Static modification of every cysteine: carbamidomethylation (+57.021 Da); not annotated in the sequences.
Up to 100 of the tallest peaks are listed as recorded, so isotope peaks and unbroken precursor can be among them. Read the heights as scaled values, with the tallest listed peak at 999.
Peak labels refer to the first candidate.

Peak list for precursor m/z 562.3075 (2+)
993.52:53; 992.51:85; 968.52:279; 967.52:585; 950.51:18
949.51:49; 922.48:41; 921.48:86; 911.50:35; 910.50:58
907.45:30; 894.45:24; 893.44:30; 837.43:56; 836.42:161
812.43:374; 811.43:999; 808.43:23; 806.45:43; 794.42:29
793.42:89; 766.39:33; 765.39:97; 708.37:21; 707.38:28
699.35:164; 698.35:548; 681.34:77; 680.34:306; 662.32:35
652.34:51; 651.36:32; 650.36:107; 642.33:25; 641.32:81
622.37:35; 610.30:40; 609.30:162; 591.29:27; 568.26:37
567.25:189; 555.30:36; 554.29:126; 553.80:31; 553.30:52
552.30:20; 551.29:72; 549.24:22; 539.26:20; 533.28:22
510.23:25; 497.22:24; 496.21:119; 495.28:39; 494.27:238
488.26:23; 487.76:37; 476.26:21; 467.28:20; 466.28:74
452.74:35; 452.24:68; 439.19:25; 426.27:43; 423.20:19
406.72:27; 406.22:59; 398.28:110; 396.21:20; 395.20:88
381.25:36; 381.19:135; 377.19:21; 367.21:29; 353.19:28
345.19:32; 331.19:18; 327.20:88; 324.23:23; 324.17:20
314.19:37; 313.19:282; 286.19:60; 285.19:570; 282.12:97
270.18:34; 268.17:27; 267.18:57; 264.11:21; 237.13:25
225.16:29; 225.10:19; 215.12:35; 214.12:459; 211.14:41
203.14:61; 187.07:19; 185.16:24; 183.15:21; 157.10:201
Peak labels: 157.10 is b2, 187.07 is internal DA, 203.14 is y2, 214.12 is b3, 215.12 is b3 isotope, 225.10 is internal SH, 237.13 is internal HV, 264.11 is internal GSH-H2O, 270.18 is internal GVI, 282.12 is internal GSH, 285.19 is a4, 286.19 is a4 isotope, 313.19 is b4, 314.19 is b4 isotope, 324.17 is internal SHV, 327.20 is internal GVIG, 345.19 is b8-H2O++, 381.19 is internal GSHV, 395.20 is internal IGSH, 396.21 is internal IGSH isotope, 398.28 is a5, 406.22 is y8++, 406.72 is y8++ isotope, 423.20 is internal HVDA, 426.27 is b5, 439.19 is internal SHVD, 452.24 is b10-H2O++, 452.74 is b10-H2O++ isotope, 487.76 is b11-H2O++, 488.26 is b11-H2O++ isotope, 553.30 is parent-H2O++, 553.80 is parent-H2O++ isotope, 554.29 is y5, 555.30 is y5 isotope, 641.32 is y6, 642.33 is y6 isotope, 680.34 is y7-H2O, 681.34 is y7-H2O isotope, 698.35 is y7, 699.35 is y7 isotope, 707.38 is b8, 793.42 is y8-H2O, 794.42 is y8-H2O isotope, 806.45 is b9, 811.43 is y8, 812.43 is y8 isotope, 910.50 is y9, 911.50 is y9 isotope, 921.48 is b10, 922.48 is b10 isotope, 949.51 is y10-H2O, 950.51 is y10-H2O isotope, 967.52 is y10, 968.52 is y10 isotope, 992.51 is b11, 993.52 is b11 isotope
Candidate peptides:
- GVGVIGSHVDAL - 0.99
PTMs: none; Monoisotopic mass: 1122.6033 Da; Share of listed intensity explained: 76%; Bonds covered: 10 of 11; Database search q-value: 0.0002; Protein: Vacuolar aminopeptidase 1 (APE1, P14904); Location: 125-136; Protein's organism: Saccharomyces cerevisiae; Cleavage: one end was not made by the enzyme; Order not shown by the fragments: G1-V2

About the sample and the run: The material is from Saccharomyces cerevisiae. The sample: strain: BY4741; material: isolated vacuoles; genotype: wild type; time: stationary phase. The digesting enzyme was trypsin. Mass spectrometer: Orbitrap Eclipse. Fragmentation method: HCD.